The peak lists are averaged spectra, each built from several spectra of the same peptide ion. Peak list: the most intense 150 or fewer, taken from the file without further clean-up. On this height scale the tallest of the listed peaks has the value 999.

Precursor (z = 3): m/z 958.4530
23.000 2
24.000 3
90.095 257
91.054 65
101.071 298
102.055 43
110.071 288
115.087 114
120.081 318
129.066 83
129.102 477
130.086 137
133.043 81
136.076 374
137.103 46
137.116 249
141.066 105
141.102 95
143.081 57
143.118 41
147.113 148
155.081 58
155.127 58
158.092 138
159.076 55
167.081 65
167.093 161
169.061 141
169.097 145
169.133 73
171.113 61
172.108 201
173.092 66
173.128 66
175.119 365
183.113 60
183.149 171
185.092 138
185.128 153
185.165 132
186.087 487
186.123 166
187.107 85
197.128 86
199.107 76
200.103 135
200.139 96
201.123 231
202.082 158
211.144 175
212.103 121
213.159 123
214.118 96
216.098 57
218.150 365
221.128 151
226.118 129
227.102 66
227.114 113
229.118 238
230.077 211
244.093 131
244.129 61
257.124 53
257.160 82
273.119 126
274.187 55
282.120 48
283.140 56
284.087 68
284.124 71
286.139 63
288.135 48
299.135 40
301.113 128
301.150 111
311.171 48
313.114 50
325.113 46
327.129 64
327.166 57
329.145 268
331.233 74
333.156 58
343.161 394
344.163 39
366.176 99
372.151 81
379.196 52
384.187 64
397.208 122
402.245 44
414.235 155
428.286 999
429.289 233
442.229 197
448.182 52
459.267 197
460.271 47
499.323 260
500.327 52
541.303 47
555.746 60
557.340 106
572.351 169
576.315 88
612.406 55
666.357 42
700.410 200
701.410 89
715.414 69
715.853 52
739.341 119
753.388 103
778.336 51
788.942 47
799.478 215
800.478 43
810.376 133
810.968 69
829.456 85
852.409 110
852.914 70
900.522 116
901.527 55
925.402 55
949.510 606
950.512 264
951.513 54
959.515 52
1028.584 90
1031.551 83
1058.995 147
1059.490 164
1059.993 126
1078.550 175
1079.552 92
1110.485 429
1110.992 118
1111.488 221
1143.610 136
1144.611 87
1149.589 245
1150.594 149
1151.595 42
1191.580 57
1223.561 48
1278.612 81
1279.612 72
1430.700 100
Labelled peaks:
147.113 y1 +K
218.150 y2 +A
331.233 y3 +L
428.286 y4 +P
499.323 y5 +A
612.406 y6 +L
715.414 y7 +C
829.456 y8 +N
1031.551 y10 +TT
1191.580 y11 +C(+57.02)
1278.612 y12 +S
186.087 b2 +AN
333.156 b3 +F
448.182 b4 +D
739.341 b6 +KY
810.376 b7 +A
1110.485 b10 +GQD
555.746 b10++
1223.561 b11 +I
129.102 y1-H2O
130.086 y1-NH3
200.139 y2-H2O
201.123 y2-NH3
1058.995 y21-H2O++
169.061 b2-NH3
158.092 a2
257.124 int AGQ
288.135 int CLA
301.113 int GQD
372.151 int AGQD
101.071 imm(Q)
120.081 imm(F)
133.043 imm(C(cam))
136.076 imm(Y)
429.289 y4 iso1
500.327 y5 iso1
1059.490 y21-H2O++ iso1
1059.993 y21-H2O++ iso2
1111.488 b10 iso1
1279.612 y12 iso1
Top hit: ANFDKYAGQDIVSN(+0.98)ASC(+57.02)TTNCLAPLAK
Confidence: 99%
Could also be: none
Modified residues: deamidation on N14 and carbamidomethylation on C17; Elemental formula: C122H193N33O43S2; Calculated mass: 2872.3371 Da; Share of listed intensity explained: 37%; Cleavages seen: 18 of 26; From protein: Glyceraldehyde-3-phosphate dehydrogenase A (gapA, P0A9B2); Position in protein: 134-160; Organism: Escherichia coli

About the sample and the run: Sample from Escherichia coli. Ions fragmented via HCD.